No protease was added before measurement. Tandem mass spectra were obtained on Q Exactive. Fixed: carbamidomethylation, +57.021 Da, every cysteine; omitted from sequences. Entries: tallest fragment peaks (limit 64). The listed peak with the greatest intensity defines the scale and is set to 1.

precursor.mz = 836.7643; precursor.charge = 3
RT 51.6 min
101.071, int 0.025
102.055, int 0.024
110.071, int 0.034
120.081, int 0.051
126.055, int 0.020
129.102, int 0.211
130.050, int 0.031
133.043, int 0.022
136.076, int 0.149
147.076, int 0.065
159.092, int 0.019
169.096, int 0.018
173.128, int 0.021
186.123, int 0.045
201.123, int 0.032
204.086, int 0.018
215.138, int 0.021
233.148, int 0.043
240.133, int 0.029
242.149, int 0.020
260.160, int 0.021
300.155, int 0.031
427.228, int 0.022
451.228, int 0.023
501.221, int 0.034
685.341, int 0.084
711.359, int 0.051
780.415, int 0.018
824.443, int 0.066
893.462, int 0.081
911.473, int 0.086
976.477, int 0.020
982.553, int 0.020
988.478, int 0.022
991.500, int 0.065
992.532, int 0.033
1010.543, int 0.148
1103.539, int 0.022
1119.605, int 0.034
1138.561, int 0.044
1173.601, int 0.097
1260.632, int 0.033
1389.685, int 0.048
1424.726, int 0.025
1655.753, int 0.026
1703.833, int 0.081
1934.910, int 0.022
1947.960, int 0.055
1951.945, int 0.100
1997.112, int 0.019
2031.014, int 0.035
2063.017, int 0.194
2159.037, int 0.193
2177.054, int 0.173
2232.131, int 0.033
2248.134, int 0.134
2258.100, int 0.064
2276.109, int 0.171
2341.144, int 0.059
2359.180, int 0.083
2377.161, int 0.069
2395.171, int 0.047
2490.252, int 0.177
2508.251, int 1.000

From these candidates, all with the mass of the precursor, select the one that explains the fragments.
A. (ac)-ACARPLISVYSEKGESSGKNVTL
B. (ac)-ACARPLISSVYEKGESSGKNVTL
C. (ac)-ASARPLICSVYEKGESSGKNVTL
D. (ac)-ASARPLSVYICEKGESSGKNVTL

Choose A, (ac)-ACARPLISVYSEKGESSGKNVTL. Matched b and y fragment ions: 18 for A, 16 for B, 13 for C and 12 for D.

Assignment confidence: near certain
Ions assigned: imm(E) at 102.055, imm(C(cam)) at 133.043, imm(Y) at 136.076, internal IS-CO at 173.128, internal KG at 186.123, internal IS at 201.123, y2-H2O at 215.138, y2 at 233.148, b4 at 501.221, b6 at 711.359, b7 at 824.443, b8-H2O at 893.462, b8 at 911.473, y10 at 991.500, b9-H2O at 992.532, b9 at 1010.543, y11 at 1119.605, b21++ at 1138.561, b10 at 1173.601, b11 at 1260.632, b12 at 1389.685, b15 at 1703.833, b18 at 1934.910, b19 at 2063.017, b20-H2O at 2159.037, b20 at 2177.054, a21 at 2248.134, b21-H2O at 2258.100, b21 at 2276.109, b22-H2O at 2359.180, b22 at 2377.161, parent at 2508.251